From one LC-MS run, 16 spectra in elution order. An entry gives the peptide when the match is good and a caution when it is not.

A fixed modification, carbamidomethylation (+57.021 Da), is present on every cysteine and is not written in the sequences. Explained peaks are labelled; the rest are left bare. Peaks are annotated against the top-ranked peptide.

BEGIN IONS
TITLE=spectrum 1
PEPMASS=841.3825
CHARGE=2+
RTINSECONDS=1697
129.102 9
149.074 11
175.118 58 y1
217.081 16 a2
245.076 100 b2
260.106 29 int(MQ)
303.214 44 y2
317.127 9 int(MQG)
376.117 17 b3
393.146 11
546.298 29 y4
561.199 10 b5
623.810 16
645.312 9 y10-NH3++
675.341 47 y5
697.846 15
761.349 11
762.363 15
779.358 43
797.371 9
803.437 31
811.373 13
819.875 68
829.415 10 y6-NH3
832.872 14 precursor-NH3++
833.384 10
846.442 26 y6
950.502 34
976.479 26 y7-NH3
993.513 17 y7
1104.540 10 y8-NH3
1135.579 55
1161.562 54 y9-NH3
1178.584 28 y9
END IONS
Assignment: DEMQGQFK(carb)ENEKR - 0.90
Bonds covered: 10 of 12; Protein match: Myosin motor domain-containing protein (DPMN_026642, A0A9D4RDQ0); Protein's organism: Dreissena polymorpha

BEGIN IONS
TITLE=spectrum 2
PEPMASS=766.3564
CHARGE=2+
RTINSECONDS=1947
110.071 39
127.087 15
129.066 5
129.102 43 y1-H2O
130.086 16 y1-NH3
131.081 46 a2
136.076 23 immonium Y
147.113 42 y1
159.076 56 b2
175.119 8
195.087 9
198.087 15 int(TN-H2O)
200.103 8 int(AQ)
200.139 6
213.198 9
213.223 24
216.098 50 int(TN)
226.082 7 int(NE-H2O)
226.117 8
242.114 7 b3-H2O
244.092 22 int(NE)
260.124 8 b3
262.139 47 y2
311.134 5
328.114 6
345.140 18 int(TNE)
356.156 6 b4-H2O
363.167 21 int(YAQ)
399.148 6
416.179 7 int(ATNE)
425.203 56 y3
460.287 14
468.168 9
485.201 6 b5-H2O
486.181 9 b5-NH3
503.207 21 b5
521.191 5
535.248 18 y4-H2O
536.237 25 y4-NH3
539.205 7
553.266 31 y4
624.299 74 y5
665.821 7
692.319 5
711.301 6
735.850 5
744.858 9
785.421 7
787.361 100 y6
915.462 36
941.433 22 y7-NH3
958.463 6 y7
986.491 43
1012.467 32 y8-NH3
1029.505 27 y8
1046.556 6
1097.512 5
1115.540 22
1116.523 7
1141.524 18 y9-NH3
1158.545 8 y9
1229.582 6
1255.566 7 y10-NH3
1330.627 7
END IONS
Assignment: SATNEAK(carb)YAQYDK - 0.90
Bonds covered: 11 of 12; Protein match: Phosphoglycerate mutase (DPMN_164016, A0A9D4ESX3); Protein's organism: Dreissena polymorpha

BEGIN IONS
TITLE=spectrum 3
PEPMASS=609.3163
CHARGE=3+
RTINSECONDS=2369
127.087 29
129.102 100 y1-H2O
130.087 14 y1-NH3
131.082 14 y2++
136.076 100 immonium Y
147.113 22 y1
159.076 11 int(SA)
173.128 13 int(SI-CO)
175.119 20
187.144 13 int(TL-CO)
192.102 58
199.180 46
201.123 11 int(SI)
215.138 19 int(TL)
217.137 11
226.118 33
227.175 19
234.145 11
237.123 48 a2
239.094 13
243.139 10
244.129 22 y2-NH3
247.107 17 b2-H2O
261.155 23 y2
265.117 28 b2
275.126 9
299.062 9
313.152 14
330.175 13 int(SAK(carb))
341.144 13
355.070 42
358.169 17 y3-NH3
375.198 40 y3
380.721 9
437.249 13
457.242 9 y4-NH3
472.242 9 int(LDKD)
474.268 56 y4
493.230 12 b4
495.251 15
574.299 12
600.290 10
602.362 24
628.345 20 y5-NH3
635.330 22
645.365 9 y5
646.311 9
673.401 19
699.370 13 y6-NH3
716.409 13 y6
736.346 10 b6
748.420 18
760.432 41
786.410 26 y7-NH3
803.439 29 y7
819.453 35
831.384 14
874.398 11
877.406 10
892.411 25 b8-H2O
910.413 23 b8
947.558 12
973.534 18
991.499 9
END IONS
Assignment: YTLDKDSSISAK(carb)VNNK - 0.85
Bonds covered: 11 of 15; Protein match: Voltage-dependent anion-selective channel protein 2 (DPMN_181893, A0A9D4DEK2); Protein's organism: Dreissena polymorpha

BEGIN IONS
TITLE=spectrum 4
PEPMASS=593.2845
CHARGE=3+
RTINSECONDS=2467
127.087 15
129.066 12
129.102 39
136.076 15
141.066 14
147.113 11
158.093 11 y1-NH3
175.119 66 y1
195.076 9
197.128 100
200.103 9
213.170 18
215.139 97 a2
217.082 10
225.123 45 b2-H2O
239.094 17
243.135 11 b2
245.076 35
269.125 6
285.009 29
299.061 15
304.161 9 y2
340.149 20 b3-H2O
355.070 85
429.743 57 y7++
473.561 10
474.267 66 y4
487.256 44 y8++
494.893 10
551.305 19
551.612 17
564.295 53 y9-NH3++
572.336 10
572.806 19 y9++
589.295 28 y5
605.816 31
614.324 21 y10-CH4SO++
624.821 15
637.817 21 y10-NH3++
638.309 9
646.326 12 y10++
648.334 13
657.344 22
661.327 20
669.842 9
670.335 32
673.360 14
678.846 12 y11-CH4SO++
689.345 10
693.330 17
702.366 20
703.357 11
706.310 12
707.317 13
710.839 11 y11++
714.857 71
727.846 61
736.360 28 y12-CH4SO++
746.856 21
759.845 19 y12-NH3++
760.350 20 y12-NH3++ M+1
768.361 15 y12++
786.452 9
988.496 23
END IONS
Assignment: ELDEM(ox)K(carb)DRLDAVER - 0.90
Bonds covered: 10 of 13; Protein match: Myosin motor domain-containing protein (DPMN_026642, A0A9D4RDQ0); Protein's organism: Dreissena polymorpha

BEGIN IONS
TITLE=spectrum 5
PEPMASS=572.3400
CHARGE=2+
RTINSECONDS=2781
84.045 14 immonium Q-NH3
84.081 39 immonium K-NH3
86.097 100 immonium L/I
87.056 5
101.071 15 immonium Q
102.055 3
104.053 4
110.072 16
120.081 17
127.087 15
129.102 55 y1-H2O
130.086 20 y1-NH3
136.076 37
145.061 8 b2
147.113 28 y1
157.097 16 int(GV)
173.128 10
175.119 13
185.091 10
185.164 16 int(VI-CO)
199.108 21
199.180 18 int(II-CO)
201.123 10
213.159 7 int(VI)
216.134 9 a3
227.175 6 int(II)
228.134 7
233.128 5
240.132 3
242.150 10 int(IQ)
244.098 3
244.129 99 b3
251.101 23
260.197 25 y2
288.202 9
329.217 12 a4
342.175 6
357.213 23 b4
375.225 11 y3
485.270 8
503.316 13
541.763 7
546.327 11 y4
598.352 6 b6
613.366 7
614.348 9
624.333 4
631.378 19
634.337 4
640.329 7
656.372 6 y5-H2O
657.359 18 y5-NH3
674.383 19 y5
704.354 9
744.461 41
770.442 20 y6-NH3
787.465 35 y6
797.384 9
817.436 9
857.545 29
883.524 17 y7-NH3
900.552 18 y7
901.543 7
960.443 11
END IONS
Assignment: SGVIIQK(carb)DLK - 0.90
Bonds covered: 8 of 9

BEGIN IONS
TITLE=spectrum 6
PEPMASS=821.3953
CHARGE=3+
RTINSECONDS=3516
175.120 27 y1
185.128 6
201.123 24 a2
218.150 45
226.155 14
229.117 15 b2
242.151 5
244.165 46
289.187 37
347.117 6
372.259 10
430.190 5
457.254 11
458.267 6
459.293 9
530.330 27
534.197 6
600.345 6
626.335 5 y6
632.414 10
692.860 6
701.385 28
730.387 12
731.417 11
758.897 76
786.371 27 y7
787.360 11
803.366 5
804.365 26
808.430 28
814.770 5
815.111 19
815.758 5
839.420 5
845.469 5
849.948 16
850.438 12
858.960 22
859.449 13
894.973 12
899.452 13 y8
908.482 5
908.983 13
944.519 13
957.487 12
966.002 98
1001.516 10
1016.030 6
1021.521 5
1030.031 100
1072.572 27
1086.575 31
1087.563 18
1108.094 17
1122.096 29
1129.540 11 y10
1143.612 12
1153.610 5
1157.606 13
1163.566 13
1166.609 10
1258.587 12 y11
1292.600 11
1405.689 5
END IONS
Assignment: EVTIGKVDCTVETELCSAHGVR isolated at M+2 - 0.80

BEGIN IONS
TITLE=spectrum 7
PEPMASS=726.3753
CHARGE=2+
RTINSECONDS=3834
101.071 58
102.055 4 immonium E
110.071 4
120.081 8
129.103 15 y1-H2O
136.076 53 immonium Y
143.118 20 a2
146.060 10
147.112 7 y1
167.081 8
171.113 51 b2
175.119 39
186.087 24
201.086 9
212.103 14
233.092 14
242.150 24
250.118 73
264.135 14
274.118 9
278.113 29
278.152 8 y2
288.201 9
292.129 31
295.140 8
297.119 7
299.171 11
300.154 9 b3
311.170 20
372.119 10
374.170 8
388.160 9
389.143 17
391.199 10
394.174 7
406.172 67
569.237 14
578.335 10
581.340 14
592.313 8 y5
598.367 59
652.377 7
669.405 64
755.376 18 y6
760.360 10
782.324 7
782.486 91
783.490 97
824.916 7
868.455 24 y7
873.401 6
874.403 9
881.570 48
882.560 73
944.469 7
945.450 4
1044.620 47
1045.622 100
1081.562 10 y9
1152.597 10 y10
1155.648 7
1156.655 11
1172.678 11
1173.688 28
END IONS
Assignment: VAEANVLYNTVMK - 0.85
Bonds covered: 8 of 12; Protein match: Signal recognition particle subunit SRP72 (DPMN_163156, A0A9D4IUX8); Protein's organism: Dreissena polymorpha

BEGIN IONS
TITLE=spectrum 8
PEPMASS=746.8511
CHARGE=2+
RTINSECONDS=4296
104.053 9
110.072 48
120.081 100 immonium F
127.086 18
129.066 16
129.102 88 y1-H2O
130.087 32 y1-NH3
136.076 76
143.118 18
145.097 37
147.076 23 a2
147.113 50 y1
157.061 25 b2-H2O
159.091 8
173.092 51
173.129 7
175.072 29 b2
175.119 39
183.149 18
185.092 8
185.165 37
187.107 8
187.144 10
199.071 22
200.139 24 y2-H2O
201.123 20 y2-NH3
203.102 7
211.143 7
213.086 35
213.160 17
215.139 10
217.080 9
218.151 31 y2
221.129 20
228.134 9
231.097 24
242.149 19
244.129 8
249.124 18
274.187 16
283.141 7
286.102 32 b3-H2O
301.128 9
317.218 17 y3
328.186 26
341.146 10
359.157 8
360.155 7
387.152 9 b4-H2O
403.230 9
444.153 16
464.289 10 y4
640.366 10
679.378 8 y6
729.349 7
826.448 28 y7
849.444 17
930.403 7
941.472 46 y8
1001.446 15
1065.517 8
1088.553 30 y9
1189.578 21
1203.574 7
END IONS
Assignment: SSETFDFNTFVAK - 0.99
Bonds covered: 9 of 12; Specificity: one end was not made by the enzyme

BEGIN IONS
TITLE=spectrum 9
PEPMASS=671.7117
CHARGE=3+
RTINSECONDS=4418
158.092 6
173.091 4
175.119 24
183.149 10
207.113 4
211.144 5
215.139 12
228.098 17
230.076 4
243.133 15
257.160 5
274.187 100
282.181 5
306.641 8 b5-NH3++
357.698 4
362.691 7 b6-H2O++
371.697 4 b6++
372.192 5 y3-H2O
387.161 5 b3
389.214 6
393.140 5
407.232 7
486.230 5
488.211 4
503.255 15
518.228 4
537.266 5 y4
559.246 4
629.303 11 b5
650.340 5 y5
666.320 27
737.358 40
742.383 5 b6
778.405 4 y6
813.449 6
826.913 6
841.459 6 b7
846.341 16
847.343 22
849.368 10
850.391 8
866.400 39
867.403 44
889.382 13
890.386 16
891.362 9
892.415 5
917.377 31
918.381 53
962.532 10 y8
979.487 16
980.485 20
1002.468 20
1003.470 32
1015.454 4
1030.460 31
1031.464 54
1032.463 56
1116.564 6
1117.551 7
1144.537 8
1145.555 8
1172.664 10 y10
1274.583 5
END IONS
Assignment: RN(deam)DNKIVPIAIQLFQDK - 0.35

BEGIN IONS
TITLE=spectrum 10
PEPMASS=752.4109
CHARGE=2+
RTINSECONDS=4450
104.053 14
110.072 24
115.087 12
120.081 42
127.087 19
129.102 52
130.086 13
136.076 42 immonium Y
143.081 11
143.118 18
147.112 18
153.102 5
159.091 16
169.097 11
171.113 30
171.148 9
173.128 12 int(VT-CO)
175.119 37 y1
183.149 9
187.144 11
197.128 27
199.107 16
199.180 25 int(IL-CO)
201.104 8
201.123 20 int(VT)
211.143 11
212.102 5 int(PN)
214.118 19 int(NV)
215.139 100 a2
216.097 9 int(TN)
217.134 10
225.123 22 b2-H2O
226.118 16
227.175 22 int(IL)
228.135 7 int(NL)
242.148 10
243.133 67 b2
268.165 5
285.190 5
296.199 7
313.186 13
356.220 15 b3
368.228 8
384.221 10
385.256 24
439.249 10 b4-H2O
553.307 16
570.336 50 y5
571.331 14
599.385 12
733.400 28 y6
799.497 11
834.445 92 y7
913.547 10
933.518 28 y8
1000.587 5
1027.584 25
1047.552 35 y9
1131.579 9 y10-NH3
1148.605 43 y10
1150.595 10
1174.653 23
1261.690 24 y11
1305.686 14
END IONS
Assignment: (ac)-SILTNVTYPNLAR - 0.85
Bonds covered: 8 of 12

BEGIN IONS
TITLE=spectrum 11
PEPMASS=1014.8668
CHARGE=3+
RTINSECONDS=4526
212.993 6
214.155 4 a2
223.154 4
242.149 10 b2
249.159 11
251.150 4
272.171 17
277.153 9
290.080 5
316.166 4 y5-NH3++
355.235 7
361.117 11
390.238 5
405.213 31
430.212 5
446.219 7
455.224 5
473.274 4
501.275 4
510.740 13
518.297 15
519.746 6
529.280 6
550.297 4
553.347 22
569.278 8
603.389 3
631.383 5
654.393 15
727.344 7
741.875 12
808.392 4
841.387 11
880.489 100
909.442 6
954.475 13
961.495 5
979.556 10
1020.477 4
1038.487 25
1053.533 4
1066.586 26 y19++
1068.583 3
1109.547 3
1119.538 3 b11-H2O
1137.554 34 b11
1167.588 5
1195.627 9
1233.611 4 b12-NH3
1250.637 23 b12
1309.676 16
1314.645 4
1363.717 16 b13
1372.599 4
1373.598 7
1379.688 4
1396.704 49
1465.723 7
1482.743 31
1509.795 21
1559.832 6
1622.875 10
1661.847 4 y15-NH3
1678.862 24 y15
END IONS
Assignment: LQTNPNAGNINIIADLYAEVIGVLCLSR isolated at M+1 - 0.35

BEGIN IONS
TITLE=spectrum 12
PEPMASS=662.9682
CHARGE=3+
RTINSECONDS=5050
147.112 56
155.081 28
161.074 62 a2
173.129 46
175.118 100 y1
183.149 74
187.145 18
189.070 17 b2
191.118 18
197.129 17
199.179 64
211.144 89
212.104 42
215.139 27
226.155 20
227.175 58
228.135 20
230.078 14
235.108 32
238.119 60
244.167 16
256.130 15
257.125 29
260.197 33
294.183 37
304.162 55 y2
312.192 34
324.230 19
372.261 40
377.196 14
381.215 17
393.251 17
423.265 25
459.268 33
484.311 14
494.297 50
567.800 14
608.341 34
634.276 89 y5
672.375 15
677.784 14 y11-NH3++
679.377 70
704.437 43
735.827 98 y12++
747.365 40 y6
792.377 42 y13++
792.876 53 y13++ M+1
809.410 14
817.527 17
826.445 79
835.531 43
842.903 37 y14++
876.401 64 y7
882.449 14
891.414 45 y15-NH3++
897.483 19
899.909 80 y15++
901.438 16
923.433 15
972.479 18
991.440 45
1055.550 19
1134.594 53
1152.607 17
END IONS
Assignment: GMNTLVQMVDELSNEER plus a sodium ion in place of a proton (+21.982 Da), site not determined - 0.90
Protein match: 14-3-3 domain-containing protein (DPMN_187485, A0A9D4I938); Protein's organism: Dreissena polymorpha

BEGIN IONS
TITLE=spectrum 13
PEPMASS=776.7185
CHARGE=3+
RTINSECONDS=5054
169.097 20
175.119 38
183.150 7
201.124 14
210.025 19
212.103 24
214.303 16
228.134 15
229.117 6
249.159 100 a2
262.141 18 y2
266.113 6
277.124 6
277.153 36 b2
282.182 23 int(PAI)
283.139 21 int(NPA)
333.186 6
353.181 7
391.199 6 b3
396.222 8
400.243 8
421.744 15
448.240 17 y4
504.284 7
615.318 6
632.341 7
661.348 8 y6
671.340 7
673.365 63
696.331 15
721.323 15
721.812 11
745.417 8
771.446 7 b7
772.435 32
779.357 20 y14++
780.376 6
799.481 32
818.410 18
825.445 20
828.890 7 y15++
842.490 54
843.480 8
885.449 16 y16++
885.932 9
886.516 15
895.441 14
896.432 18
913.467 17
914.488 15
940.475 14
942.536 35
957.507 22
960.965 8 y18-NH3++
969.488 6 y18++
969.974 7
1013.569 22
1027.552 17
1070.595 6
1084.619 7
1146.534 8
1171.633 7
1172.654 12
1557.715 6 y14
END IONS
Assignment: YINPAIVSPDAFDIINVSVDK + a calcium ion in place of two protons (+37.947 Da) (site open) - 0.40

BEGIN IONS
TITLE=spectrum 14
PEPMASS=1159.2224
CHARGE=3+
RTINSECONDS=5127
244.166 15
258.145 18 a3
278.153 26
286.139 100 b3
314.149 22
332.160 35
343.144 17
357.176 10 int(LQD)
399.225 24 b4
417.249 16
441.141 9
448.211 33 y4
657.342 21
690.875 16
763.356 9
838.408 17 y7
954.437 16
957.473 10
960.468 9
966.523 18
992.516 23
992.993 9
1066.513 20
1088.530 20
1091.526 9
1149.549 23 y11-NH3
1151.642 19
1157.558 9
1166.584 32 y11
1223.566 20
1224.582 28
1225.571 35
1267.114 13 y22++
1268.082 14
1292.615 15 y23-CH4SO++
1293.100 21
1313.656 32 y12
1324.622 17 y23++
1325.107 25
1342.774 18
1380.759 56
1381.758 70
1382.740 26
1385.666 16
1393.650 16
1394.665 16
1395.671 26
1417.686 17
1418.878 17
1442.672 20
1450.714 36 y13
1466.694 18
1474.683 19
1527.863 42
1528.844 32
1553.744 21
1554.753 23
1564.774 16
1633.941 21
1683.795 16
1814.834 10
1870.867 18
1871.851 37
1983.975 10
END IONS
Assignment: DGLLQDAIDANTLYMM(ox)EIHFGSLAFKDSEGR isolated at M+2 - 0.45 / DGLLQDAIDANTLYM(ox)MEIHFGSLAFKDSEGR isolated at M+2 - 0.45
Protein match: Fascin (DPMN_023724, A0A9D4LMM8); Protein's organism: Dreissena polymorpha

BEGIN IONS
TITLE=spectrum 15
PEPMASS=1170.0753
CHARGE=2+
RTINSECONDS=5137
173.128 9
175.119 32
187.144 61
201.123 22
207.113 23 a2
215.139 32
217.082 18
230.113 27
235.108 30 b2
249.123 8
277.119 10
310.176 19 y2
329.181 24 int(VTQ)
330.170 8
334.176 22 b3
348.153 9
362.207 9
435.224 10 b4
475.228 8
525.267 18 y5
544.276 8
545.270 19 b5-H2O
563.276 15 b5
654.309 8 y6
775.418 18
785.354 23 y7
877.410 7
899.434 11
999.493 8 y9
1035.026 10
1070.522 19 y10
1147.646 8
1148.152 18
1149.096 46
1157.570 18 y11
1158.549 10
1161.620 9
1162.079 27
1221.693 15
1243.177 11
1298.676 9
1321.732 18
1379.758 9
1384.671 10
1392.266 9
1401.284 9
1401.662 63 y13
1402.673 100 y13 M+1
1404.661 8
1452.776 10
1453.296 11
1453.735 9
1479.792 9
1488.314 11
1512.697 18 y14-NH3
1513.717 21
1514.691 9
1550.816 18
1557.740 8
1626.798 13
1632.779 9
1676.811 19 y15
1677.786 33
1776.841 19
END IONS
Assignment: SFVTQVFQPFSATLMEGGTYK isolated at M+1 - 0.90 / SFVTQVFQ(deam)PFSATLMEGGTYK - 0.05
Bonds covered: 13 of 20; Protein match: Uncharacterized protein (DPMN_029926, A0A9D4RGN5); Protein's organism: Dreissena polymorpha

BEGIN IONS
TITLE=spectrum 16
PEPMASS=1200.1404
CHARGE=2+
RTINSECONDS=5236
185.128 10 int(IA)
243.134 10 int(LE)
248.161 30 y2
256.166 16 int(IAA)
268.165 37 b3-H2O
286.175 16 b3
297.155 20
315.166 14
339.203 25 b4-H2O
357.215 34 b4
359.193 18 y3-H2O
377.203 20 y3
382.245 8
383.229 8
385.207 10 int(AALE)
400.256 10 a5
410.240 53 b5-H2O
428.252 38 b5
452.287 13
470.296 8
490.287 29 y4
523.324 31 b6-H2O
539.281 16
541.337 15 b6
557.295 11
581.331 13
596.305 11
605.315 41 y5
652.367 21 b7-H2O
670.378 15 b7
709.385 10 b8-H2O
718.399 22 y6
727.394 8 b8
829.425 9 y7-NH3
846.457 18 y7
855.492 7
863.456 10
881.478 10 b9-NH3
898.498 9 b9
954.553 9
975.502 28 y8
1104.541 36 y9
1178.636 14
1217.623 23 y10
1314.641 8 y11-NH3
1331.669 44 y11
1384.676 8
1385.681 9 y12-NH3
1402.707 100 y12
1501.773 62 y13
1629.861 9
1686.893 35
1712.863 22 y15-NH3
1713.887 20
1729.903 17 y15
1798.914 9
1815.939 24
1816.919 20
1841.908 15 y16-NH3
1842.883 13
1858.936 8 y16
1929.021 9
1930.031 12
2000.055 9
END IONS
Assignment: ATIAALEGK(carb)VANLEEQLDLETK - 0.90
Bonds covered: 18 of 21; Protein match: Myosin motor domain-containing protein (DPMN_026642, A0A9D4RDQ0); Protein's organism: Dreissena polymorpha

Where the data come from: Species: Dreissena polymorpha. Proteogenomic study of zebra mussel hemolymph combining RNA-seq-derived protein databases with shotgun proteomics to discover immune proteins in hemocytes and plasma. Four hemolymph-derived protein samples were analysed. Protease used: trypsin. Instrument for these spectra: Q Exactive.